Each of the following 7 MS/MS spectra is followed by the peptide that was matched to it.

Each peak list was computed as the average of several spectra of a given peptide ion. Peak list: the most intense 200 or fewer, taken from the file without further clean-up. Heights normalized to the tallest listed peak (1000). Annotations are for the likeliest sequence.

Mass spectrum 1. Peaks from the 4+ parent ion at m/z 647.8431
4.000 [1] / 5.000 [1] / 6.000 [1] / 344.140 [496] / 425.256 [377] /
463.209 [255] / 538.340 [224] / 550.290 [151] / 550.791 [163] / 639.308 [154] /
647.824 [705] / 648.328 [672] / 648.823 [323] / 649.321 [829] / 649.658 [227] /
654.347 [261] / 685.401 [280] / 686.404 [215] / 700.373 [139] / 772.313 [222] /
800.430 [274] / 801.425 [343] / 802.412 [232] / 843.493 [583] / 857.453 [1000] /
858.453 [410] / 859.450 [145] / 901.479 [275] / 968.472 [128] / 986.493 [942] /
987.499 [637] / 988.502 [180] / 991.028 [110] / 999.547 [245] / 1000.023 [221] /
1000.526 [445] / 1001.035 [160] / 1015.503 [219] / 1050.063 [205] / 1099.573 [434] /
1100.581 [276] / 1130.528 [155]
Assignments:
| m/z | ion |
|---|---|
| 425.256 | y3 +HLR |
| 538.340 | y4 +I |
| 685.401 | y5 +F |
| 800.430 | y6 +D |
| 857.453 | y7 +G |
| 986.493 | y8 +E |
| 1099.573 | y9 +I |
| 550.290 | y9 2+ |
| 1000.023 | y17 2+ |
| 344.140 | b3 +LDD |
| 1130.528 | b10 |
| 968.472 | y8-H2O |
| 991.028 | y17-H2O 2+ |
| 550.791 | y9 2+ M+1 |
| 686.404 | y5 M+1 |
| 858.453 | y7 M+1 |
| 859.450 | y7 M+2 |
| 987.499 | y8 M+1 |
| 988.502 | y8 M+2 |
| 1000.526 | y17 2+ M+1 |
| 1001.035 | y17 2+ M+2 |
| 1100.581 | y9 M+1 |
Candidate: LDDFVASRPELFVIEGDFIHLR - 0.90
Matched intensity: 56%

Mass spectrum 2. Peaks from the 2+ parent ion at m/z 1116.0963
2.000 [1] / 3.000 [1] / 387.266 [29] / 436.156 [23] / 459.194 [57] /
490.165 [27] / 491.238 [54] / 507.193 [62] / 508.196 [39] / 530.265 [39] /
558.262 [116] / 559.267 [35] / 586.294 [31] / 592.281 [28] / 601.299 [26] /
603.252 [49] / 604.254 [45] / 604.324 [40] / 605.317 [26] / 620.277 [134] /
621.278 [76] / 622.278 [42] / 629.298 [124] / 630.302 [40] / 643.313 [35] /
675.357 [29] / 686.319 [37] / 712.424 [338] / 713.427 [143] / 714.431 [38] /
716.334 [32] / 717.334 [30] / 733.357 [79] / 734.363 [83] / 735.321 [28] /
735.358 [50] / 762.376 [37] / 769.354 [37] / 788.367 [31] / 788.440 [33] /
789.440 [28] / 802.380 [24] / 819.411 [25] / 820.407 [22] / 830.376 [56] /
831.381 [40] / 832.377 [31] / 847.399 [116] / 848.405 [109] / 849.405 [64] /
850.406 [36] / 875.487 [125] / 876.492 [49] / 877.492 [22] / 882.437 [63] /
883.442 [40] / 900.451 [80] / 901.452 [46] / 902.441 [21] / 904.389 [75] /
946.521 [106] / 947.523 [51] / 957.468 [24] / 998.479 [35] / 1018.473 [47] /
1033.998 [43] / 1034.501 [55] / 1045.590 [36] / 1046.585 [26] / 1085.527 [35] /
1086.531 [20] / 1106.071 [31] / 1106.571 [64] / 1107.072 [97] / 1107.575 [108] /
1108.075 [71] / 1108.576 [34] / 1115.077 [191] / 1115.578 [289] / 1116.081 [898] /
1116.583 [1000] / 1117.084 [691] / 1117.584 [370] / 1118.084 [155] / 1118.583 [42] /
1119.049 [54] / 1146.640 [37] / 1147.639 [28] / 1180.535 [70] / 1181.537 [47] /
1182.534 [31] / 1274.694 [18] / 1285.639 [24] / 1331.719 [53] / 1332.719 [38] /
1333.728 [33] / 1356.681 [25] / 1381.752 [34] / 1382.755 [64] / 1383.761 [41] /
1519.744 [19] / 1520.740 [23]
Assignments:
| m/z | ion |
|---|---|
| 387.266 | y3 +VIR |
| 712.424 | y6 +PLD |
| 875.487 | y7 +Y |
| 946.521 | y8 +A |
| 1045.590 | y9 +V |
| 1146.640 | y10 +T |
| 1274.694 | y11 +Q |
| 1331.719 | y12 +G |
| 459.194 | b5 |
| 558.262 | b6 +V |
| 629.298 | b7 +A |
| 686.319 | b8 +G |
| 900.451 | b10 +TI |
| 957.468 | b11 +G |
| 1085.527 | b12 +Q |
| 1285.639 | b14 +TV |
| 1356.681 | b15 +A |
| 1519.744 | b16 +Y |
| 769.354 | b9-H2O |
| 882.437 | b10-H2O |
| 530.265 | a6 |
| 601.299 | a7 |
| 1107.072 | prec-H2O 2+ |
| 1116.081 | prec 2+ |
| 559.267 | b6 M+1 |
| 630.302 | b7 M+1 |
| 713.427 | y6 M+1 |
| 714.431 | y6 M+2 |
| 876.492 | y7 M+1 |
| 877.492 | y7 M+2 |
| 883.442 | b10-H2O M+1 |
| 901.452 | b10 M+1 |
| 902.441 | b10 M+2 |
| 947.523 | y8 M+1 |
| 1046.585 | y9 M+1 |
| 1086.531 | b12 M+1 |
| 1107.575 | prec-H2O 2+ M+1 |
| 1108.075 | prec-H2O 2+ M+2 |
| 1108.576 | prec-H2O 2+ M+3 |
| 1116.583 | prec 2+ M+1 |
| 1117.084 | prec 2+ M+2 |
| 1117.584 | prec 2+ M+3 |
| 1147.639 | y10 M+1 |
| 1332.719 | y12 M+1 |
| 1333.728 | y12 M+2 |
| 1520.740 | b16 M+1 |
Candidate: LGC(cam)GAVAGTIGQTVAYPLDVIR - 0.99
Matched intensity: 64%

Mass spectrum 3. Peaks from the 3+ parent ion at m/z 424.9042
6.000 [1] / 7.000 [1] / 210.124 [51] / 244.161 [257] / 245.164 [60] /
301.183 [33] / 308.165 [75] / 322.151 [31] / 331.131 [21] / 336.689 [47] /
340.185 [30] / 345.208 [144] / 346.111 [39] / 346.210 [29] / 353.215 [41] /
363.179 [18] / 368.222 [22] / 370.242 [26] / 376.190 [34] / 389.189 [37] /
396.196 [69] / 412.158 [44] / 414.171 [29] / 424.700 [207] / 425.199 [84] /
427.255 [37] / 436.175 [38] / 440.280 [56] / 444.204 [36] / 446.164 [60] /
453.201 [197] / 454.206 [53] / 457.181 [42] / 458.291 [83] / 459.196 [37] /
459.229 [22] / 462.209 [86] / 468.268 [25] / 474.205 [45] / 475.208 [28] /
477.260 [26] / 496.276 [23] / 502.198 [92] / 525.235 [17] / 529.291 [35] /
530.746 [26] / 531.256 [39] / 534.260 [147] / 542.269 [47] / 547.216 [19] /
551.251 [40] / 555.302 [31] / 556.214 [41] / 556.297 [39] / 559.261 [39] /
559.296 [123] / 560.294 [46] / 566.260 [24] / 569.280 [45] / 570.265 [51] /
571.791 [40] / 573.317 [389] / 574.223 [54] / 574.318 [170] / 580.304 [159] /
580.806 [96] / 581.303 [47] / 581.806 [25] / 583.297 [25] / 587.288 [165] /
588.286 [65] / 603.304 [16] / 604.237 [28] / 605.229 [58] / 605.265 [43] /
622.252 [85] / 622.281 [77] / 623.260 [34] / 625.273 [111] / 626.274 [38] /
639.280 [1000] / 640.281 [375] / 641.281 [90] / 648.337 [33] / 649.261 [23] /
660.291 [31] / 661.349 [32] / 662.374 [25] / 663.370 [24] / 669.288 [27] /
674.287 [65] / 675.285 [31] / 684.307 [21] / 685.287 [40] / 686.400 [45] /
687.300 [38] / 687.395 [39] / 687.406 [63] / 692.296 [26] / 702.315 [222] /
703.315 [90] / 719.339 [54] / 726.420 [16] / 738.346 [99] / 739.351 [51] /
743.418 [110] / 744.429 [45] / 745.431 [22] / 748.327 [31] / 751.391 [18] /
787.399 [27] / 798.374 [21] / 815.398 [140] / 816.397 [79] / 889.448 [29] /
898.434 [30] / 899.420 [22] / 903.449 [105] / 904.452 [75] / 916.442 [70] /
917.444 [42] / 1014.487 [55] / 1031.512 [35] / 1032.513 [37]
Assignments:
| m/z | ion |
|---|---|
| 244.161 | y2 +PK |
| 345.208 | y3 +T |
| 458.291 | y4 +I |
| 573.317 | y5 +D |
| 686.400 | y6 +L |
| 743.418 | y7 +G |
| 903.449 | y8 +C(cam) |
| 1031.512 | y9 +Q |
| 580.304 | y10 2+ +K |
| 370.242 | b3 +IKQ |
| 587.288 | b5 +C(cam)G |
| 815.398 | b7 +LD |
| 440.280 | y4-H2O |
| 555.302 | y5-H2O |
| 556.297 | y5-NH3 |
| 1014.487 | y9-NH3 |
| 571.791 | y10-NH3 2+ |
| 353.215 | b3-NH3 |
| 569.280 | b5-H2O |
| 570.265 | b5-NH3 |
| 798.374 | b7-NH3 |
| 559.296 | a5 |
| 787.399 | a7 |
| 346.111 | int. QC(cam)G |
| 446.164 | int. C(cam)GLD |
| 459.196 | int. QC(cam)GL |
| 474.205 | int. KQC(cam)G |
| 245.164 | y2 M+1 |
| 346.210 | y3 M+1 |
| 475.208 | int. KQC(cam)G M+1 |
| 560.294 | a5 M+1 |
| 574.318 | y5 M+1 |
| 580.806 | y10 2+ M+1 |
| 581.303 | y10 2+ M+2 |
| 581.806 | y10 2+ M+3 |
| 588.286 | b5 M+1 |
| 687.395 | y6 M+1 |
| 744.429 | y7 M+1 |
| 745.431 | y7 M+2 |
| 816.397 | b7 M+1 |
| 904.452 | y8 M+1 |
| 1032.513 | y9 M+1 |
Candidate: IKQC(cam)GLDITPK - 0.99
Matched intensity: 38%
Protein: Sucrose synthase 2 (SUS1, P49036)
Species: Zea mays

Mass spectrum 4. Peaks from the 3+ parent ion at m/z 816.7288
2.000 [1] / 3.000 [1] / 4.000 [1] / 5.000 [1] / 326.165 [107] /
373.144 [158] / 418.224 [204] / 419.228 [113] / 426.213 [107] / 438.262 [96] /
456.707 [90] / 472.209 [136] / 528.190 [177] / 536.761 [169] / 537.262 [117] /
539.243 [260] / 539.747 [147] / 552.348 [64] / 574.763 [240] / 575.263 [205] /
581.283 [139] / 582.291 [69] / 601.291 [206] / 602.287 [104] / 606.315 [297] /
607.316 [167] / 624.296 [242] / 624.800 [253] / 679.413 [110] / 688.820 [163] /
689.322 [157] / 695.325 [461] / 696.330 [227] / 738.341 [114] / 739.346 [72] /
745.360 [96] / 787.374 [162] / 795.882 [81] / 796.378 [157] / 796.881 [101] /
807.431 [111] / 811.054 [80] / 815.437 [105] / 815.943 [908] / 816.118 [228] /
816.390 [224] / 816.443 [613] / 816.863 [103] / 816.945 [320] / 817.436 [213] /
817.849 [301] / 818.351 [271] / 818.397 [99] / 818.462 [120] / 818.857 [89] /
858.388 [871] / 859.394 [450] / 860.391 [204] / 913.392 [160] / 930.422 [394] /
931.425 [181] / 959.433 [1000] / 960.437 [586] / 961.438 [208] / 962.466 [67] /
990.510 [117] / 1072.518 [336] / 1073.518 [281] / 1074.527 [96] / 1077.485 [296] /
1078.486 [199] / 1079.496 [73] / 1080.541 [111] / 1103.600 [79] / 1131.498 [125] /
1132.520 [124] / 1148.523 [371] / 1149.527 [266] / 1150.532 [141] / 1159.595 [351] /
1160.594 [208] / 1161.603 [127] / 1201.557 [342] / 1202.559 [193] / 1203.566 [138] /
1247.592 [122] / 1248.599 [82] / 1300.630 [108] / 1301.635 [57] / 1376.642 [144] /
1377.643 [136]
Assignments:
| m/z | ion |
|---|---|
| 418.224 | y4 |
| 581.283 | y5 +Y |
| 695.325 | y6 +N |
| 858.388 | y7 +Y |
| 959.433 | y8 +T |
| 1072.518 | y9 +L |
| 536.761 | y9 2+ |
| 1201.557 | y10 +E |
| 1300.630 | y11 +V |
| 601.291 | b6 |
| 930.422 | b9 +NTN |
| 1077.485 | b10 +F |
| 1148.523 | b11 +A |
| 1247.592 | b12 +V |
| 1376.642 | b13 +E |
| 913.392 | b9-NH3 |
| 1131.498 | b11-NH3 |
| 811.054 | prec-NH3 3+ |
| 419.228 | y4 M+1 |
| 537.262 | y9 2+ M+1 |
| 582.291 | y5 M+1 |
| 602.287 | b6 M+1 |
| 696.330 | y6 M+1 |
| 859.394 | y7 M+1 |
| 860.391 | y7 M+2 |
| 931.425 | b9 M+1 |
| 960.437 | y8 M+1 |
| 961.438 | y8 M+2 |
| 1073.518 | y9 M+1 |
| 1074.527 | y9 M+2 |
| 1078.486 | b10 M+1 |
| 1079.496 | b10 M+2 |
| 1132.520 | b11-NH3 M+1 |
| 1149.527 | b11 M+1 |
| 1150.532 | b11 M+2 |
| 1202.559 | y10 M+1 |
| 1203.566 | y10 M+2 |
| 1248.599 | b12 M+1 |
| 1301.635 | y11 M+1 |
| 1377.643 | b13 M+1 |
Candidate: LGFGPENTNFAVELTYNYGVDK - 0.99
Matched intensity: 52%

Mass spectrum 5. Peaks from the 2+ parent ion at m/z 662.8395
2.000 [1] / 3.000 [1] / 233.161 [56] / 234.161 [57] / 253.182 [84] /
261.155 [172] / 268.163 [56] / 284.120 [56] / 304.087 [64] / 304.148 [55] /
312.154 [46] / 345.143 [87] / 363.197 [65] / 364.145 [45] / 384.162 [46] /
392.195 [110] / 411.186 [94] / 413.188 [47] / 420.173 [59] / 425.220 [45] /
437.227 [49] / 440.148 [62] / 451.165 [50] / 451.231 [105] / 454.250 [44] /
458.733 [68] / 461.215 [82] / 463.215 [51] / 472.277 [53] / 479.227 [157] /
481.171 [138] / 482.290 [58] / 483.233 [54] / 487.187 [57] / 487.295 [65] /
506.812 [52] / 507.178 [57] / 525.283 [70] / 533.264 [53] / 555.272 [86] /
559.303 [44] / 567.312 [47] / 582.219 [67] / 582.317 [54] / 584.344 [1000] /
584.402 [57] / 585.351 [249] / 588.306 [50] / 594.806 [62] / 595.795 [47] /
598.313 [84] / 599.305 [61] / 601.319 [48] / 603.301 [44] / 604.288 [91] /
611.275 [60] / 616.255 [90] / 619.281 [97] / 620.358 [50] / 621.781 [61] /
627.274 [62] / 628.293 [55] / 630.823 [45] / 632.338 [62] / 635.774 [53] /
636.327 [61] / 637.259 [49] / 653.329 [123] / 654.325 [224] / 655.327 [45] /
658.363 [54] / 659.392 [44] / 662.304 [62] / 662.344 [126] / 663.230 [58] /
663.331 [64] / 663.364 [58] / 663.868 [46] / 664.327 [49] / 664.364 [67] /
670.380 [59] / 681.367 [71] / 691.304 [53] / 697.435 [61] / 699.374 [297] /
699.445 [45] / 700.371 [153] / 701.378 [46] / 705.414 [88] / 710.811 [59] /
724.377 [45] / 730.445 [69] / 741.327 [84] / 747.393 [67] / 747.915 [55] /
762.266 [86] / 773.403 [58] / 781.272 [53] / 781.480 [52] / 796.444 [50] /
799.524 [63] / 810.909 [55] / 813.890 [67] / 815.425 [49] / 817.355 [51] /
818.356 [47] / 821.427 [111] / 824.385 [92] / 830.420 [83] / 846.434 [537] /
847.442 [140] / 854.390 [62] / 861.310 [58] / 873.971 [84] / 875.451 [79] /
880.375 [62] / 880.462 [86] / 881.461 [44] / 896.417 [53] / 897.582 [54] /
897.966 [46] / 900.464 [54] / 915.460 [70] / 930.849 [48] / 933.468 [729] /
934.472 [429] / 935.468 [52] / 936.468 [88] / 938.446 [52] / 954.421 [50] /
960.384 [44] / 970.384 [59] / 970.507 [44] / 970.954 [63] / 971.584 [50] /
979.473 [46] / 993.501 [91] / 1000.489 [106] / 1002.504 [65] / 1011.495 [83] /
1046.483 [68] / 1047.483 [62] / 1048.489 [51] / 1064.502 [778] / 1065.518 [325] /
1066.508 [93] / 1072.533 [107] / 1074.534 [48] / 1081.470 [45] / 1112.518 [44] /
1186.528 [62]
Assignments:
| m/z | ion |
|---|---|
| 487.295 | y4 |
| 584.344 | y5 +P |
| 699.374 | y6 +D |
| 846.434 | y7 +F |
| 933.468 | y8 +S |
| 1064.502 | y9 +M |
| 261.155 | b2 +LF |
| 392.195 | b3 +M |
| 479.227 | b4 +S |
| 741.327 | b6 +FD |
| 567.312 | y5-NH3 |
| 681.367 | y6-H2O |
| 915.460 | y8-H2O |
| 458.733 | y8-NH3 2+ |
| 1046.483 | y9-H2O |
| 461.215 | b4-H2O |
| 233.161 | a2 |
| 451.231 | a4 |
| 654.325 | prec-NH3 2+ |
| 284.120 | int. DPA |
| 481.171 | int. MSFD |
| 585.351 | y5 M+1 |
| 700.371 | y6 M+1 |
| 701.378 | y6 M+2 |
| 847.442 | y7 M+1 |
| 934.472 | y8 M+1 |
| 935.468 | y8 M+2 |
| 1047.483 | y9-H2O M+1 |
| 1048.489 | y9-H2O M+2 |
| 1065.518 | y9 M+1 |
| 1066.508 | y9 M+2 |
Candidate: LFMSFDPAIQR - 0.99
Matched intensity: 47%

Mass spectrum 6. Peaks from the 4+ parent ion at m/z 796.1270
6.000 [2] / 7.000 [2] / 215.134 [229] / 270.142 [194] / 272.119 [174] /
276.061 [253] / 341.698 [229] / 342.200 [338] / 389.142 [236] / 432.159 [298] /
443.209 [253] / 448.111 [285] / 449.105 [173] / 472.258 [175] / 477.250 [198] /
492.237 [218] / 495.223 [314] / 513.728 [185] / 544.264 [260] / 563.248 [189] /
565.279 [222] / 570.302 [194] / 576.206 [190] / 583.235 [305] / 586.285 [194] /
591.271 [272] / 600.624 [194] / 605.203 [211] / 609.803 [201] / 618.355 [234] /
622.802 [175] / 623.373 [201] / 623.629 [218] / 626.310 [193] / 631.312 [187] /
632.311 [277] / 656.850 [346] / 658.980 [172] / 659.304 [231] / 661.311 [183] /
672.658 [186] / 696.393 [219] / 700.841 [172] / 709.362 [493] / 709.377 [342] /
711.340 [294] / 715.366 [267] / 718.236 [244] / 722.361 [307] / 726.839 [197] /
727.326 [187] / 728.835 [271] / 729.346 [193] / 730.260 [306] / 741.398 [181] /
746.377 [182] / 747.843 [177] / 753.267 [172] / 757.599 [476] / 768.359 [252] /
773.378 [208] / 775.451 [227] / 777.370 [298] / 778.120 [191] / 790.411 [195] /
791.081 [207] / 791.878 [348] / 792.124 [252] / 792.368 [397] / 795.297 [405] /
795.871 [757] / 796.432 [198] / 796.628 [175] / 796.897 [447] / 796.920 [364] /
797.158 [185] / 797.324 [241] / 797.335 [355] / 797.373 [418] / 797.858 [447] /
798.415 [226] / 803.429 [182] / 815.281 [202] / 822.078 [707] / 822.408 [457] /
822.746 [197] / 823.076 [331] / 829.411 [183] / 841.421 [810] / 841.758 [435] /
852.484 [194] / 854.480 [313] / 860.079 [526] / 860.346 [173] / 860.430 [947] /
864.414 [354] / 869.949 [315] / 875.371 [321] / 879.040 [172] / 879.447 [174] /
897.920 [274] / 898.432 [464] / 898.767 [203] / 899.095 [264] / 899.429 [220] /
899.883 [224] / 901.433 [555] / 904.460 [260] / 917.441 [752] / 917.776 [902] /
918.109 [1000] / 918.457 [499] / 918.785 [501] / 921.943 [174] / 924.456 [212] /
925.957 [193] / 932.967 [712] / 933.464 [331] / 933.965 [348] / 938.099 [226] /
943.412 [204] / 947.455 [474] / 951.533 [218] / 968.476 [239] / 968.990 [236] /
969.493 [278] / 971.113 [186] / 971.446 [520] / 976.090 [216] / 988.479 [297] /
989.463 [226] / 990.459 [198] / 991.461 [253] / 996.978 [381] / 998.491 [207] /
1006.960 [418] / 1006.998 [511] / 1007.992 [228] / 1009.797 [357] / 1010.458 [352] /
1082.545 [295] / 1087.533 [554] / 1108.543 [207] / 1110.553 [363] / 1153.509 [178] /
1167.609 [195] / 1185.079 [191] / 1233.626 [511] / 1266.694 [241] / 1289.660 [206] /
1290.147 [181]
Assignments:
| m/z | ion |
|---|---|
| 741.398 | y6 |
| 901.433 | y7 +C(cam) |
| 988.479 | y8 +S |
| 1087.533 | y9 +V |
| 544.264 | y9 2+ |
| 829.411 | y14 2+ |
| 897.920 | y15 2+ +H |
| 947.455 | y16 2+ +V |
| 996.978 | y17 2+ +V |
| 1110.553 | y20 2+ +GAV |
| 822.078 | y22 3+ +PF |
| 1289.660 | y24 2+ +GG |
| 860.079 | y24 3+ |
| 898.432 | y25 3+ +D |
| 917.441 | y26 3+ +G |
| 272.119 | b3 +GVD |
| 432.159 | b4 +C(cam) |
| 718.236 | b8 |
| 815.281 | b9 +P |
| 991.461 | b20 2+ |
| 971.446 | y8-NH3 |
| 791.878 | prec-NH3 4+ |
| 342.200 | int. EVI |
| 448.111 | int. DC(cam)GD |
| 792.124 | prec-NH3 4+ M+1 |
| 792.368 | prec-NH3 4+ M+2 |
| 822.408 | y22 3+ M+1 |
| 822.746 | y22 3+ M+2 |
| 823.076 | y22 3+ M+3 |
| 898.767 | y25 3+ M+1 |
| 899.095 | y25 3+ M+2 |
| 899.429 | y25 3+ M+3 |
| 917.776 | y26 3+ M+1 |
| 918.109 | y26 3+ M+2 |
| 918.457 | y26 3+ M+3 |
| 1290.147 | y24 2+ M+1 |
Candidate: GVDC(cam)GDGGPFGAVVVHNDEVIVSC(cam)HNMVLK - 0.90
Matched intensity: 31%

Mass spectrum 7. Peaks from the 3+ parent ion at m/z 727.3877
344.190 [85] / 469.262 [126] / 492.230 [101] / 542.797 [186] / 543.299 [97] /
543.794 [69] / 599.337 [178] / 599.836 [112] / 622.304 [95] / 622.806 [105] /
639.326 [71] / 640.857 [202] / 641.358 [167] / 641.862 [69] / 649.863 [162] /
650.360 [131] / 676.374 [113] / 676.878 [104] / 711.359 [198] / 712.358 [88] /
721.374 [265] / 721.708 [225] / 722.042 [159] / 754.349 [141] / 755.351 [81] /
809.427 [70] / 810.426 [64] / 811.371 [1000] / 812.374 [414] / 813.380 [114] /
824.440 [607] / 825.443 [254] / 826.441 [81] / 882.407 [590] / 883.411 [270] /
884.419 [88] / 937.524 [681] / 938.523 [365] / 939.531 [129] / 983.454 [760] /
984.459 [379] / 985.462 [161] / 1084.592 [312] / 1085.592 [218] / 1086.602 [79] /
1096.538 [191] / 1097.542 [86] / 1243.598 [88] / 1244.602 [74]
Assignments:
| m/z | ion |
|---|---|
| 639.326 | y5 |
| 754.349 | y6 +D |
| 811.371 | y7 +G |
| 882.407 | y8 +A |
| 983.454 | y9 +T |
| 492.230 | y9 2+ |
| 1096.538 | y10 +L |
| 1243.598 | y11 +F |
| 622.304 | y11 2+ |
| 711.359 | b7 |
| 824.440 | b8 +L |
| 937.524 | b9 +I |
| 469.262 | b9 2+ |
| 1084.592 | b10 +F |
| 542.797 | b10 2+ |
| 599.337 | b11 2+ +L |
| 649.863 | b12 2+ +T |
| 640.857 | b12-H2O 2+ |
| 676.374 | b13-H2O 2+ |
| 721.374 | prec-H2O 3+ |
| 543.299 | b10 2+ M+1 |
| 543.794 | b10 2+ M+2 |
| 599.836 | b11 2+ M+1 |
| 622.806 | y11 2+ M+1 |
| 641.358 | b12-H2O 2+ M+1 |
| 641.862 | b12-H2O 2+ M+2 |
| 650.360 | b12 2+ M+1 |
| 676.878 | b13-H2O 2+ M+1 |
| 712.358 | b7 M+1 |
| 721.708 | prec-H2O 3+ M+1 |
| 722.042 | prec-H2O 3+ M+2 |
| 755.351 | y6 M+1 |
| 812.374 | y7 M+1 |
| 813.380 | y7 M+2 |
| 825.443 | b8 M+1 |
| 826.441 | b8 M+2 |
| 883.411 | y8 M+1 |
| 884.419 | y8 M+2 |
| 938.523 | b9 M+1 |
| 939.531 | b9 M+2 |
| 984.459 | y9 M+1 |
| 985.462 | y9 M+2 |
| 1085.592 | b10 M+1 |
| 1086.602 | b10 M+2 |
| 1097.542 | y10 M+1 |
| 1244.602 | y11 M+1 |
Candidate: KPAEDGLLIFLTAGDESLYK - 0.90
Matched intensity: 98%

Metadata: Sample source (organism): Zea mays. MS/MS fragmentation: CID.